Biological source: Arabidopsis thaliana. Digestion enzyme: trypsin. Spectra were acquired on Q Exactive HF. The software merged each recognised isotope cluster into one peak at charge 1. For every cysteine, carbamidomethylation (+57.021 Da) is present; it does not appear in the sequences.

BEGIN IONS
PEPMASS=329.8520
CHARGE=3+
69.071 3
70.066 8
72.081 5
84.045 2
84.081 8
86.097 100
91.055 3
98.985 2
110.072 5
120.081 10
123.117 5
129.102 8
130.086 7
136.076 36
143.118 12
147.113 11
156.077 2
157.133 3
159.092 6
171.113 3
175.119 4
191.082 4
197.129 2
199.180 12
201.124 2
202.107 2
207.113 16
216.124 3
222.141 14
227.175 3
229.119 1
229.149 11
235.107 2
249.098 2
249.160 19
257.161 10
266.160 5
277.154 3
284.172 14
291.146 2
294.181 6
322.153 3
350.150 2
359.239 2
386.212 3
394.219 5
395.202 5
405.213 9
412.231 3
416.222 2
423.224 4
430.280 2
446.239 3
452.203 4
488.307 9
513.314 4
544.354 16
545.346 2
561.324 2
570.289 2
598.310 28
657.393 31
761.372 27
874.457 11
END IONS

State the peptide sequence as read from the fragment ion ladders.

From precursor m/z 329.8520 and charge 3+, the neutral mass comes to 986.534 Da.

The y-ion series, read from the C-terminus, with a start of 19.018 (water plus a proton):
y1 147.113: +128.095 = K
y2 284.172: +137.059 = H
y3 412.231: +128.059 = Q
y4 598.310: +186.079 = W
y5 761.372: +163.062 = Y
y6 874.457: +113.085 = L/I
Between the last y ion and the whole peptide (MH+): 113.08 = L/I

So the match is ILYWQHK, and its mass works out to 986.534 Da. Note that the steps do not separate L from I.

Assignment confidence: confident
Fragment ions: Q-NH3 immonium 84.05, K-NH3 immonium 84.08, L/I immonium 86.10, H immonium 110.07, y1-H2O 129.10, y1-NH3 130.09, Y immonium 136.08, y1 147.11, W immonium 159.09, a2 199.18, b2 227.18, int(LY-CO) 249.16, y2-H2O 266.16, int(LY) 277.15, y2 284.17, y4-NH3^2+ 291.15, int(YW-CO) 322.15, int(YW) 350.15, y3-H2O 394.22, y3-NH3 395.20, y3 412.23, int(WQH) 452.20, y4 598.31, y5 761.37, y6 874.46